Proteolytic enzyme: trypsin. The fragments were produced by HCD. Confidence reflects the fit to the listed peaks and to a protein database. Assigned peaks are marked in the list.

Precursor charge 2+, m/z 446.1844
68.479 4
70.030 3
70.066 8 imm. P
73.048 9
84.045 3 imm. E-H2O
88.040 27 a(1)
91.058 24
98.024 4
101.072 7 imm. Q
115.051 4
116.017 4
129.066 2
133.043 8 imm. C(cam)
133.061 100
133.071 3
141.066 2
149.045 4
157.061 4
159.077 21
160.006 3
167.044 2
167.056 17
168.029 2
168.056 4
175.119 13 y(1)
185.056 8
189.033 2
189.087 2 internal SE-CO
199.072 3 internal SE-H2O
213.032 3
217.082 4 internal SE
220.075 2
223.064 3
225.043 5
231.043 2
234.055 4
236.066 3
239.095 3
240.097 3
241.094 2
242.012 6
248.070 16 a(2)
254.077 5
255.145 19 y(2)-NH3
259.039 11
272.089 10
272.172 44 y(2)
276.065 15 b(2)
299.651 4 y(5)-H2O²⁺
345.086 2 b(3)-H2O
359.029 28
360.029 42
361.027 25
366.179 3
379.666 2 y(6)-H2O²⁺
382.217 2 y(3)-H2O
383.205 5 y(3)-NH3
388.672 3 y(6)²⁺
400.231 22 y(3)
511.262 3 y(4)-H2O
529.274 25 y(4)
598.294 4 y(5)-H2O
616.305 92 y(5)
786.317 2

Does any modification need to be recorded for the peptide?
Yes. To be listed: carbamidomethylation on C2.

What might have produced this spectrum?
DC[+57.0215]SEQPR
Conf.: confident

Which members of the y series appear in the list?
y1, y2, y3, y4, y5 and y6.